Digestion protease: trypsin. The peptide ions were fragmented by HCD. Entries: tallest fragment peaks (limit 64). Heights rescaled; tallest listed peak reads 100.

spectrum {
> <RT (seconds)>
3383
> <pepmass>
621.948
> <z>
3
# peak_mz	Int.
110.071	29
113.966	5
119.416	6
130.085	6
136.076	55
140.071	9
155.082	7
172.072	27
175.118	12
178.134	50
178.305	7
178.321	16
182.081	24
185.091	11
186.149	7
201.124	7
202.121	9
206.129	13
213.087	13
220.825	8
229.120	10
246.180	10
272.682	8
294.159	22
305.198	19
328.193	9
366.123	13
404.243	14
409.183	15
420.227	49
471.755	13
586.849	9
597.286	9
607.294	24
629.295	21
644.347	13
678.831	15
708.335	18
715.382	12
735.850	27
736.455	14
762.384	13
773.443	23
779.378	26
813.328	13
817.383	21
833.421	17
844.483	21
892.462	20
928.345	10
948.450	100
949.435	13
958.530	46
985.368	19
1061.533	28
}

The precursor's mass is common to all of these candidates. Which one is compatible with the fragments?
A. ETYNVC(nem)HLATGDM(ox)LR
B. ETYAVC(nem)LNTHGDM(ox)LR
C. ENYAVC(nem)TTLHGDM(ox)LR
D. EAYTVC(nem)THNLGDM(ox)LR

ETYNVC(nem)HLATGDM(ox)LR, option A. Matched fragment ions of the b and y series: 9 for A, 4 for B, 2 for C and 2 for D.

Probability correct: 99%
Fragment annotation:
136.076: imm. Y
110.071: imm. H
735.850: y12(2+)
779.378: y7
607.294: y5
629.295: y10(2+)
817.383: y13(2+)
892.462: y8
708.335: y6
678.831: y11(2+)
213.087: b2-18
175.118: y1
715.382: y7-64